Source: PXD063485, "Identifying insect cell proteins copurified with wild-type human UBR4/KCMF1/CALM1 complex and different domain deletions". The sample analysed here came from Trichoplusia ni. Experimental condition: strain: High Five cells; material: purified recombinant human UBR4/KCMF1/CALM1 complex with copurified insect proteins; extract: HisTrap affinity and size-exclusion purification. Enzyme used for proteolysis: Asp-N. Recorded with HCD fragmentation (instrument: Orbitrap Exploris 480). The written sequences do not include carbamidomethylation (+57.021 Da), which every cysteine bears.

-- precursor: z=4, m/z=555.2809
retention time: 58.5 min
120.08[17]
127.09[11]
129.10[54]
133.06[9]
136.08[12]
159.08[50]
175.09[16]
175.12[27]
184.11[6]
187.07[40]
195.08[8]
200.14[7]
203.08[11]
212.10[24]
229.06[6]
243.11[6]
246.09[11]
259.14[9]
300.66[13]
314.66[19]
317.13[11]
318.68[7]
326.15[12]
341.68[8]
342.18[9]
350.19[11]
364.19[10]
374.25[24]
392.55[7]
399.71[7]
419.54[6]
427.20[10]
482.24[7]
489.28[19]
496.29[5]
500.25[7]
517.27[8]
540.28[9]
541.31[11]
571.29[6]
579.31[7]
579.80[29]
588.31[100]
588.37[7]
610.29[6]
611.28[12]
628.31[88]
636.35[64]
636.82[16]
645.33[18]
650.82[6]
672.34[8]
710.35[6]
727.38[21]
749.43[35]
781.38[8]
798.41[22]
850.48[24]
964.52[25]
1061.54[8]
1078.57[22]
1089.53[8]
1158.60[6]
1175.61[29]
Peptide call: DAAKNQVAMNPNNTIFDAKR
How sure: 99%
Modified residues: none
Calculated monoisotopic mass: 2217.0960 Da
Precursor error: -0.7 ppm
Intensity explained: 81%
Cleavages seen: 15 of 19
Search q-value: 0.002
Neutral mass: 2217.094 Da
Specificity: one end was not made by the enzyme
Ions assigned:
  120.08 F immonium
  159.08 a2
  175.09 internal-AM-28
  175.12 y1
  184.11 internal-NP-28
  187.07 b2
  200.14 internal-AK
  203.08 internal-AM
  212.10 internal-NP
  243.11 internal-NQ
  246.09 internal-MN
  314.66 b6^2
  317.13 internal-AMN
  318.68 y5^2
  326.15 internal-NPN
  342.18 internal-NQV
  364.19 b7^2
  374.25 y3
  392.55 y10^3
  399.71 b8^2
  427.20 internal-PNNT
  482.24 b5-18
  489.28 y4
  500.25 b5
  579.31 y10-18^2
  579.80 y10-17^2
  588.31 y10^2
  610.29 b6-18
  611.28 b6-17
  628.31 b6
  636.35 y5
  636.82 y11-17^2
  645.33 y11^2
  710.35 b7-17
  727.38 b7
  749.43 y6
  781.38 b8-17
  798.41 b8
  850.48 y7
  964.52 y8
  1061.54 y9-17
  1078.57 y9
  1158.60 y10-17
  1175.61 y10